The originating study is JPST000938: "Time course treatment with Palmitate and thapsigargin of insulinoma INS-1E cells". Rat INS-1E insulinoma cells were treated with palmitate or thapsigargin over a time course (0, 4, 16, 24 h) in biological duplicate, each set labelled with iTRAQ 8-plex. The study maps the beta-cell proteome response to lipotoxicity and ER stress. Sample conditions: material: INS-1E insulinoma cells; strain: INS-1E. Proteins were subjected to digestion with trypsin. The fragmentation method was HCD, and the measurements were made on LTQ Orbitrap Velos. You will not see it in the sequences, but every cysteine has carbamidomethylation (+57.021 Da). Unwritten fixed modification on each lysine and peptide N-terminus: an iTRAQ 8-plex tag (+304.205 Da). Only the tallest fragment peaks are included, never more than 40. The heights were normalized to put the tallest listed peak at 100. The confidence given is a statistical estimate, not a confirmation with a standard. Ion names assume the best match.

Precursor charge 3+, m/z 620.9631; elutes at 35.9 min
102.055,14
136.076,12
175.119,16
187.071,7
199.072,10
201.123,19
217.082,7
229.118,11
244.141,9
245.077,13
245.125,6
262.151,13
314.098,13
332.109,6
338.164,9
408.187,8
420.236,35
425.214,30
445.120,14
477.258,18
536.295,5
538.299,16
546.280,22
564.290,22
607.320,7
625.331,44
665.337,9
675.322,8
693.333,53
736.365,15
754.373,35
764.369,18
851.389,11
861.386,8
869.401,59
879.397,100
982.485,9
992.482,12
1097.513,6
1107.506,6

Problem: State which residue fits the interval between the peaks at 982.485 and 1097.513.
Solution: That is a gap of 115.028, so it matches aspartate (D) (residue mass 115.027).

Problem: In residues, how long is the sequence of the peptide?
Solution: Number of residues: 14.

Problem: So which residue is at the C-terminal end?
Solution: Arginine, i.e. R.

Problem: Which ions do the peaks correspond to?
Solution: y1 +R (175.119) | y2 +S (262.151) | y3 +Y (425.214) | y4 +L (538.299) | y5 +S (625.331) | y6 +E (754.373) | y7 +D (869.401) | y8 +I (982.485) | y9 +D (1097.513) | b1 +N(+0.98) (420.236) | b2 +G (477.258) | b3 +S (564.290) | b4 +E (693.333) | b5 +A (764.369) | b6 +D (879.397) | b7 +I (992.482) | b8 +D (1107.506) | y2-H2O (244.141) | y2-NH3 (245.125) | y3-NH3 (408.187) | y5-H2O (607.320) | y6-H2O (736.365) | y7-H2O (851.389) | b3-H2O (546.280) | b4-H2O (675.322) | b6-H2O (861.386) | a3 (536.295) | a4 (665.337) | int AD (187.071) | int SE-H2O (199.072) | int SL (201.123) | int SE (217.082) | int DI (229.118) | int DE (245.077) | int DES-H2O (314.098) | int DES (332.109) | imm. E (102.055) | imm. Y (136.076)

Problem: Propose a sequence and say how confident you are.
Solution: N(+0.98)GSEADIDESLYSR (99%)

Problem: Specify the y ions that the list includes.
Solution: y1, y2, y3, y4, y5, y6, y7, y8 and y9.